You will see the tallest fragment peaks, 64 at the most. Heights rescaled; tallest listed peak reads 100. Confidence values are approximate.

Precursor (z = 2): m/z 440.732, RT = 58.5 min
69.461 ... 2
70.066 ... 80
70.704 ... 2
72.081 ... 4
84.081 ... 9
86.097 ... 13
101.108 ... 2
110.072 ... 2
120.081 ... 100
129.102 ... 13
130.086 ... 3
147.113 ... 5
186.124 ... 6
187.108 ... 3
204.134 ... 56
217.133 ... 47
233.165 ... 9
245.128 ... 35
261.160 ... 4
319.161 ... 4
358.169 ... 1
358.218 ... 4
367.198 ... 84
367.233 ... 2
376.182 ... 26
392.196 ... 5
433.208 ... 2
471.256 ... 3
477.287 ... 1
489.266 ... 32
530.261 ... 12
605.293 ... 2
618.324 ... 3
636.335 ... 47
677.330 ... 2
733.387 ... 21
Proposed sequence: FPFIGN(+0.98)GK (prob. 99%)
Formula: C43H61N9O11; Protein: Dihydrolipoyl dehydrogenase (Pden_0611, A1AZM9); Position in protein: 376-383; Observed mass: 879.449 Da
Interpreted peaks: 147.113 y_1, 204.134 y_2, 319.161 y_3, 376.182 y_4, 489.266 y_5, 636.335 y_6, 733.387 y_7, 367.198 y_7^2+, 245.128 b_2, 392.196 b_3, 677.330 b_6, 129.102 y_1-H2O, 130.086 y_1-NH3, 186.124 y_2-H2O, 187.108 y_2-NH3, 358.169 y_4-H2O, 217.133 a_2, 233.165 internal FI-CO, 261.160 internal FI, 433.208 internal FIGN(+0.98), 530.261 internal PFIGN(+0.98), 70.066 imm(P), 84.081 imm(K-NH3), 86.097 imm(L/I), 101.108 imm(K), 120.081 imm(F)

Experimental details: Sample from Paracoccus denitrificans SD1. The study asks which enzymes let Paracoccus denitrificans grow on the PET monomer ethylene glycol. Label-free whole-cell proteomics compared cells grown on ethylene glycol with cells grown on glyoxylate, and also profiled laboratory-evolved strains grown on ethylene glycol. Sample details: material: cells. Digestion: trypsin. Instrument and fragmentation method: Orbitrap Exploris 480, HCD.